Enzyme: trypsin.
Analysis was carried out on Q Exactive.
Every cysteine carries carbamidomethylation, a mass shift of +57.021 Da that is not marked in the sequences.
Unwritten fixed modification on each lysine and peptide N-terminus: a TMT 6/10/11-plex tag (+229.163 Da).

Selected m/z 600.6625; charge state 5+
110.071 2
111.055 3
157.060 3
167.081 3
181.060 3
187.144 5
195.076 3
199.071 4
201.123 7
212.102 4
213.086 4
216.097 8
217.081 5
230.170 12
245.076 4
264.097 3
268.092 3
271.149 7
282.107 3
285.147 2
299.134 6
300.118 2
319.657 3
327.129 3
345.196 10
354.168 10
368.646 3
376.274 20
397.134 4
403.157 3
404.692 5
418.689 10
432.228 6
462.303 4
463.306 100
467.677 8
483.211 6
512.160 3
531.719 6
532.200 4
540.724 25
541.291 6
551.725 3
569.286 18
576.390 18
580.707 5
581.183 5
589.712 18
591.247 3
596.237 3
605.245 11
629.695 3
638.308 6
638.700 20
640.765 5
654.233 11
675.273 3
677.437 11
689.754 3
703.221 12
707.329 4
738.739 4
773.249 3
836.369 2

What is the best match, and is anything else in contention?
DSHS[+79.9663]S[+79.9663]EEDEASSQTDLSQTISK (prob. 99%)

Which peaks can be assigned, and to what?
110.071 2 immonium H
111.055 3 ?
157.060 3 ?
167.081 3 ?
181.060 3 ?
187.144 5 ?
195.076 3 ?
199.071 4 int(TD-H2O)
201.123 7 int(LS)
212.102 4 ?
213.086 4 ?
216.097 8 int(SQ)
217.081 5 int(TD)
230.170 12 intact tag
245.076 4 int(ED)
264.097 3 ?
268.092 3 ?
271.149 7 ?
282.107 3 ?
285.147 2 b3(2+)
299.134 6 ?
300.118 2 ?
319.657 3 b4-H3PO4(2+)
327.129 3 ?
345.196 10 b1
354.168 10 ?
368.646 3 b4(2+)
376.274 20 y1
397.134 4 ?
403.157 3 b5-H3PO4(2+)
404.692 5 ?
418.689 10 ?
432.228 6 b2
462.303 4 ?
463.306 100 y2
467.677 8 b6-H3PO4(2+)
483.211 6 ?
512.160 3 ?
531.719 6 ?
532.200 4 b7-H3PO4(2+)
540.724 25 ?
541.291 6 a3
551.725 3 ?
569.286 18 b3
576.390 18 y3
580.707 5 ?
581.183 5 b7(2+)
589.712 18 b8-H3PO4(2+)
591.247 3 ?
596.237 3 ?
605.245 11 ?
629.695 3 b8-H2O(2+)
638.308 6 b4-H3PO4
638.700 20 b8(2+)
640.765 5 ?
654.233 11 b9-H3PO4(2+)
675.273 3 ?
677.437 11 y4
689.754 3 b10-H3PO4(2+)
703.221 12 b9(2+)
707.329 4 ?
738.739 4 b10(2+)
773.249 3 b11-H2O(2+)
836.369 2 ?